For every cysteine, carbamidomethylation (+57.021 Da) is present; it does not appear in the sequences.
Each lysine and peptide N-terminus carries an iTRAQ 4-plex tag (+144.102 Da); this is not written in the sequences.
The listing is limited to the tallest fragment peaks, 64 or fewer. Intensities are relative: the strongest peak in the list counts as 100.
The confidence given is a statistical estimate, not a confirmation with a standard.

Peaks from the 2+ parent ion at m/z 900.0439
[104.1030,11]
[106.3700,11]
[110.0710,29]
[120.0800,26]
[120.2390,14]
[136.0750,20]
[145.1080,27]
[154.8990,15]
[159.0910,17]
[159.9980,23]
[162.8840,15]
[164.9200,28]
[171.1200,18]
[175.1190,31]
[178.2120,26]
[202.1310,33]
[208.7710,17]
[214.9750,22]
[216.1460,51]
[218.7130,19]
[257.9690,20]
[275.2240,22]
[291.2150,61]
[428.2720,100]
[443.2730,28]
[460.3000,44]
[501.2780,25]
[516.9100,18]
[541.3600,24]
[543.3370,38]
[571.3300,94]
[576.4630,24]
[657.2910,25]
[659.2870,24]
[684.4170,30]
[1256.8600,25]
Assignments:
y1 291.2150
y2 428.2720
y3 541.3600
b1 216.1460
b3 443.2730
b4 571.3300
b5 684.4170
a4 543.3370
H immonium 110.0710
F immonium 120.0800
intact tag 145.1080
Match: AINQIAAALFTIHK
ID confidence: 99%
PTMs: only the fixed ones
Monoisotopic mass: 1798.0709 Da
Error: +1.3 ppm
Source protein: Nck-associated protein 1 (Nckap1, P28660)
Position in protein: 1035-1048
Organism: Mus musculus
Observed mass: 1798.073 Da
Order not shown by the fragments: I2-N3, A6-T11

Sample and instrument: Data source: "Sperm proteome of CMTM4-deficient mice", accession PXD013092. The sample was sourced from Mus musculus. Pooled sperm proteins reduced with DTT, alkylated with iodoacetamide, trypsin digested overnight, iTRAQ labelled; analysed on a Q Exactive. Sample details: material: sperm; itraq mix: Cmtm4 knockout and wild type. Digested with trypsin. Instrument for these spectra: Q Exactive.